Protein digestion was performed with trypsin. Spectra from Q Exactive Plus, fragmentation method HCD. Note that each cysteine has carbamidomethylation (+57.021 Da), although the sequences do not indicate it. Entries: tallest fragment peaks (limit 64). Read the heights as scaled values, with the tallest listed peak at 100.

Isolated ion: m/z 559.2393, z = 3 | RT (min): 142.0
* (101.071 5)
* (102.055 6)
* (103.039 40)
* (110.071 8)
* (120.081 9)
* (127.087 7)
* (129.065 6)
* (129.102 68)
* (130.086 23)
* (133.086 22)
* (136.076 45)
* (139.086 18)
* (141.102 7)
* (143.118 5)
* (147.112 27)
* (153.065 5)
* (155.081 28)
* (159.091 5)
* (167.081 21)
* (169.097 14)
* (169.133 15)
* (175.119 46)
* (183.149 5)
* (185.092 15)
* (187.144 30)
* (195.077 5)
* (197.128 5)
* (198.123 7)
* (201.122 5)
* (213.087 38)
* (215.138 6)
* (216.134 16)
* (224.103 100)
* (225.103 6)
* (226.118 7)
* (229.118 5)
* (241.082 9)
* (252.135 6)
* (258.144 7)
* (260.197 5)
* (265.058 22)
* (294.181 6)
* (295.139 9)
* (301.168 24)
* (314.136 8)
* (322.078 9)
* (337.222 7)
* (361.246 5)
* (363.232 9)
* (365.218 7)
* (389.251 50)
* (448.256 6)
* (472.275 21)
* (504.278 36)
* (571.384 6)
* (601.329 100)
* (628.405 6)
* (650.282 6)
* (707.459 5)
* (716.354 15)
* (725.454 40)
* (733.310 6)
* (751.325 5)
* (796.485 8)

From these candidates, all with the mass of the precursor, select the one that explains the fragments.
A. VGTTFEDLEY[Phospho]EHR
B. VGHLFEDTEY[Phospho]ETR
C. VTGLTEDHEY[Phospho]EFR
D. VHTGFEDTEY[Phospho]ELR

Best fit: C
Matched b and y ions by option: 2 for A, 1 for B, 6 for C and 1 for D.

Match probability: 95%
Fragment assignments: imm. E 102.055, imm. H 110.071, imm. F 120.081, imm. Y 136.076, y1 175.119, b2 201.122, y3²⁺ 226.118, b3 258.144, b5 472.275, b7 716.354